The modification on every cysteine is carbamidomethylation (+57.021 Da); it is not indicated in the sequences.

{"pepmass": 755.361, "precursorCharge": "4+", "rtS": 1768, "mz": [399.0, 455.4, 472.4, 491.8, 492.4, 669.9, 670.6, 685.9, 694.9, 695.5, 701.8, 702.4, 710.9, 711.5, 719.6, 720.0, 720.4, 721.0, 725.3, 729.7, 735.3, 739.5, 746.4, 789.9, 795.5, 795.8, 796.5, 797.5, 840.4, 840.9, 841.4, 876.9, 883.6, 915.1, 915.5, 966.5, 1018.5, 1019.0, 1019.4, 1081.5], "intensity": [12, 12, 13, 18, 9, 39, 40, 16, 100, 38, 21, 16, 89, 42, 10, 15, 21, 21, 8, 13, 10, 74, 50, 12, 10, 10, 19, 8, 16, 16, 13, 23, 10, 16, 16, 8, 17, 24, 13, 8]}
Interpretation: M[Oxidation]KDN[Deamidated]EEREQSSDLTPSGDVSPVKPLSR (uncertain, 45%); alternatively M[Oxidation]KDNEEREQ[Deamidated]SSDLTPSGDVSPVKPLSR (outside chance, 20%); alternatively M[Oxidation]KDNEEREQSSDLTPSGDVSPVKPLSR with an M+1 precursor (outside chance, 10%); alternatively other (outside chance, 25%)
Observed mass: 3017.415 Da
Explained peaks (first sequence): 399.0 (y7++); 455.4 (y4-NH3); 472.4 (y4); 491.8 (y9++); 669.9 (y13++); 711.5 (y14-H2O++); 720.4 (y14++); 796.5 (y7); 797.5 (y7 isotope); 840.9 (b14++); 876.9 (y24+++); 883.6 (y8); 1019.0 (b18++)

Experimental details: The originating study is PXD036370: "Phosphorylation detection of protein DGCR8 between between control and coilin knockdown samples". Species of origin: Homo sapiens. Recorded for this sample: material: DGCR8 protein gel band; genotype: coilin knockdown; extract: in-gel tryptic digest. Protein digestion was performed with trypsin. Spectra were acquired by CID fragmentation; the instrument was Orbitrap Fusion. MS2 resolution: low (0.5 m/z tolerance).